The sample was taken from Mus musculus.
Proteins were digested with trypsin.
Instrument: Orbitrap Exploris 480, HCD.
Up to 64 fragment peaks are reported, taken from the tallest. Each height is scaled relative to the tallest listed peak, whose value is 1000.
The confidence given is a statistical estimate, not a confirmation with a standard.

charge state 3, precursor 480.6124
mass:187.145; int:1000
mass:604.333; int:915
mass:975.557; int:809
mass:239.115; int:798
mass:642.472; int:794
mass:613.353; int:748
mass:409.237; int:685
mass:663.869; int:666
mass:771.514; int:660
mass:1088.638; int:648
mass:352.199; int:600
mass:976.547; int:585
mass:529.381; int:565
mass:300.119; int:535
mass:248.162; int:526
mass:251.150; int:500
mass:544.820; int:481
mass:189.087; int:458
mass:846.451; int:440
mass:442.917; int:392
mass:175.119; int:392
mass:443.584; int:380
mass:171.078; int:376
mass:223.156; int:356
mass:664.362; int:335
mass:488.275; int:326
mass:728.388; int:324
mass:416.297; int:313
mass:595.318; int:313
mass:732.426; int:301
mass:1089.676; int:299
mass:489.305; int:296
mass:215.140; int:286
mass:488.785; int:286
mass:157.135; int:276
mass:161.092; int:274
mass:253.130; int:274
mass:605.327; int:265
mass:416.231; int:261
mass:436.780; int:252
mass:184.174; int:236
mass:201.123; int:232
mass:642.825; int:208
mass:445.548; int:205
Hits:
  ITHLSGVKDQLTK (confident, 99%)
Modifications: none; Cleavages seen: 8 of 12; From protein: Nucleoprotein TPR (Tpr, F6ZDS4); Residues: 1634-1646; Organism: Mus musculus; Residues whose order the peaks leave open: S5-V7, Q10-L11, T12-K13
Matched peaks:
m/z 187.15: a2+
m/z 215.14: b2+
m/z 248.16: y2+
m/z 352.20: b3+
m/z 409.24: y11+++
m/z 442.92: y12+++
m/z 488.28: y9++
m/z 489.31: y4+
m/z 544.82: y10++
m/z 604.33: y5+
m/z 613.35: y11++
m/z 663.87: y12++
m/z 732.43: y6+
m/z 975.56: y9+
m/z 1088.64: y10+